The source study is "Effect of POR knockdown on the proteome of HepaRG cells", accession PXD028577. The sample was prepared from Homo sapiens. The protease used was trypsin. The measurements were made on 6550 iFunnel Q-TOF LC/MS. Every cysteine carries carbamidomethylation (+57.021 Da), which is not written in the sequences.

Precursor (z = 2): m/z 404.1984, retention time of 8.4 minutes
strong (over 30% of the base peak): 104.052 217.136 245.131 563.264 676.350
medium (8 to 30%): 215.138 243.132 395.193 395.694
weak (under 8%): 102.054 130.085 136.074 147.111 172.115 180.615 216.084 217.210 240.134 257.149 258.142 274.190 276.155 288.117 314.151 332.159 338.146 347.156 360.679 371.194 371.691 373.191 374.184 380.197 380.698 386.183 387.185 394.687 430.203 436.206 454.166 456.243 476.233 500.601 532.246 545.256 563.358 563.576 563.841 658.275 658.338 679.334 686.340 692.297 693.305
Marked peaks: 102.054 -> imm E | 104.052 -> imm M | 130.085 -> y1-NH3 | 147.111 -> y1 | 217.136 -> a2 | 245.131 -> b2 | 258.142 -> y2-H2O | 276.155 -> y2 | 288.117 -> internal SAE | 314.151 -> b3-H2O | 332.159 -> b3 | 387.185 -> y3-H2O | 395.193 -> precursor-H2O++ | 476.233 -> y4 | 532.246 -> b5 | 545.256 -> y5-H2O | 563.264 -> y5 | 658.338 -> y6-H2O | 676.350 -> y6
Putative peptide: MLSAEEK 98%
Modified residues: none
Elemental formula: C33H58N8O13S
Calculated monoisotopic mass: 806.3844 Da
Mass error: -2.7 ppm
Matched intensity: 78%
Species: Bos taurus
Measured neutral mass: 806.382 Da